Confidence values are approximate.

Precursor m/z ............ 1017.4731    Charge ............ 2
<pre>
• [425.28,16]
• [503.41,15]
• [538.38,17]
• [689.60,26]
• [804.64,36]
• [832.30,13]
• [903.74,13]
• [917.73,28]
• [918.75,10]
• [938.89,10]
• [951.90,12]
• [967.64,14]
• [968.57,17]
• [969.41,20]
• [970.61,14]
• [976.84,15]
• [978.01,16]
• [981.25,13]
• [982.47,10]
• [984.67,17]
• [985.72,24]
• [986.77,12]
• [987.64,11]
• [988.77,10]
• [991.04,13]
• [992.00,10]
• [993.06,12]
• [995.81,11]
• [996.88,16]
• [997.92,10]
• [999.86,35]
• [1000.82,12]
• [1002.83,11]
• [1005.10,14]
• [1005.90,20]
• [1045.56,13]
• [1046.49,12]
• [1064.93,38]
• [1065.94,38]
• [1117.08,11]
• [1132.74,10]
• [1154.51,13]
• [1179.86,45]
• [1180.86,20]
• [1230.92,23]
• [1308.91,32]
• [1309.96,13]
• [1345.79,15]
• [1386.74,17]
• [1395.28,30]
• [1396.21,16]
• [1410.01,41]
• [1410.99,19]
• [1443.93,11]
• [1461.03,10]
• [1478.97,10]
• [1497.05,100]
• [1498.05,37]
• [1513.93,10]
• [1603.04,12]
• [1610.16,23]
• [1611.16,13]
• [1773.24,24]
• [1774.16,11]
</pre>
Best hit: NM[+15.9949]YLSTEDFLDSVAGDLK (very strong, 99%)
Error: +0.8 ppm
Share of listed intensity explained: 52%
Backbone bonds with an ion: 12 of 17
Protein match: Isocitrate dehydrogenase [NADP] (SELMODRAFT_129507, D8T0X0)
Residues: 389-406
Protein's organism: Selaginella moellendorffii
Labelled peaks:
<pre>
• [425.28,16] b(3)
• [503.41,15] y(5)
• [538.38,17] b(4)
• [689.60,26] y(7)
• [804.64,36] y(8)
• [832.30,13] none
• [903.74,13] none
• [917.73,28] y(9)
• [918.75,10] y(9) isotope
• [938.89,10] none
• [951.90,12] none
• [967.64,14] none
• [968.57,17] none
• [969.41,20] none
• [970.61,14] none
• [976.84,15] none
• [978.01,16] none
• [981.25,13] none
• [982.47,10] none
• [984.67,17] none
• [985.72,24] none
• [986.77,12] none
• [987.64,11] none
• [988.77,10] none
• [991.04,13] none
• [992.00,10] none
• [993.06,12] none
• [995.81,11] none
• [996.88,16] none
• [997.92,10] none
• [999.86,35] none
• [1000.82,12] none
• [1002.83,11] none
• [1005.10,14] none
• [1005.90,20] none
• [1045.56,13] none
• [1046.49,12] none
• [1064.93,38] y(10)
• [1065.94,38] none
• [1117.08,11] none
• [1132.74,10] none
• [1154.51,13] none
• [1179.86,45] y(11)
• [1180.86,20] y(11) isotope
• [1230.92,23] b(10)
• [1308.91,32] y(12)
• [1309.96,13] y(12) isotope
• [1345.79,15] b(11)
• [1386.74,17] none
• [1395.28,30] none
• [1396.21,16] none
• [1410.01,41] y(13)
• [1410.99,19] y(13) isotope
• [1443.93,11] none
• [1461.03,10] none
• [1478.97,10] y(14)-H2O
• [1497.05,100] y(14)
• [1498.05,37] y(14) isotope
• [1513.93,10] b(13)-H2O
• [1603.04,12] b(14)
• [1610.16,23] y(15)
• [1611.16,13] y(15) isotope
• [1773.24,24] y(16)
• [1774.16,11] y(16) isotope
</pre>

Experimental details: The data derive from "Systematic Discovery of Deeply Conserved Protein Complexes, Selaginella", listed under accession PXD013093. Source organism: Selaginella moellendorffii. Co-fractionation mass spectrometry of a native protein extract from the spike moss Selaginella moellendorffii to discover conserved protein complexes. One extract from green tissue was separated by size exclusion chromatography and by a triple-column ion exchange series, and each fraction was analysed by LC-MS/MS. Recorded for this sample: run type: fraction series; material: green tissue; extract: native protein extract, size exclusion chromatography; fraction: SEC fraction 23. Digest: trypsin. These spectra were measured on Orbitrap Fusion Lumos. Fragment tolerance: 0.5 m/z.